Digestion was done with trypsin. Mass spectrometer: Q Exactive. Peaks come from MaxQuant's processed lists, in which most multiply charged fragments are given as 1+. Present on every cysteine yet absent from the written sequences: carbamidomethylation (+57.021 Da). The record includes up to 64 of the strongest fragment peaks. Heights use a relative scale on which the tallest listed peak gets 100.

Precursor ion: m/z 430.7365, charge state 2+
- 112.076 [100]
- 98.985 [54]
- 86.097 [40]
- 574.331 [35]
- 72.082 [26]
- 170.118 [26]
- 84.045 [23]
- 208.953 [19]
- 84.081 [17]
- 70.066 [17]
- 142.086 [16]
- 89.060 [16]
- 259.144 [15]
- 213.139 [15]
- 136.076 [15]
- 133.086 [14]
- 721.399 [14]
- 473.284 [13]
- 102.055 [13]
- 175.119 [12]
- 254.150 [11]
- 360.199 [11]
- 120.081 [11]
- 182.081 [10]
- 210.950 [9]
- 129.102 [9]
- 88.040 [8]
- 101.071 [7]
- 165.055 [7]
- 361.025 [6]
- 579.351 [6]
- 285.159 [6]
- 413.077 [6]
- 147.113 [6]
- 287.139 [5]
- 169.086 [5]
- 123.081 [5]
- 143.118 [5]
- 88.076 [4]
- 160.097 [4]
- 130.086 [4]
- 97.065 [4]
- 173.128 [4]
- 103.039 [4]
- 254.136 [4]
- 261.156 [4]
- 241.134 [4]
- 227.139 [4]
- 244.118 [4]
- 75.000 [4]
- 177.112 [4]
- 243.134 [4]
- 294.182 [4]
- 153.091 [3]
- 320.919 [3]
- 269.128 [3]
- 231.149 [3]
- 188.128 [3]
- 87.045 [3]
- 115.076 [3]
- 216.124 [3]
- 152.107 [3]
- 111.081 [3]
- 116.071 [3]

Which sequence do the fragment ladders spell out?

The 2+ precursor ion, m/z 430.7365, has neutral mass 859.458 Da.

y ions in order from the C-terminus, measured from water plus a proton (19.018):
y1 175.119: +156.101 = R
y3 360.199: +185.080 = a gap that may be A + N, or G + Q (this step gives no order)
y4 473.284: +113.085 = L/I
y5 574.331: +101.047 = T
y6 721.399: +147.068 = F
What remains between the final y ion and the whole peptide (MH+)? 139.07 = P with the terminal +42.01

So far the sequence reads [+42.0106]-PFTL{185.080}R, with masses in place of the unread parts. L is written for L/I.

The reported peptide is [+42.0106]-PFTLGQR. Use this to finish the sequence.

185.080 = GQ (calculated 185.080)
The peptide's calculated mass is 859.455 Da.

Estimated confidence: firm, 98%
Fragment matches: [(112.076, "a(1)"), (86.097, "Imm-L/I"), (574.331, "y(5)"), (84.045, "Imm-Q-NH3"), (70.066, "Imm-P"), (259.144, "a(2)"), (721.399, "y(6)"), (473.284, "y(4)"), (175.119, "y(1)"), (360.199, "y(3)"), (120.081, "Imm-F"), (101.071, "Imm-Q"), (287.139, "b(2)"), (269.128, "b(2)-H2O")]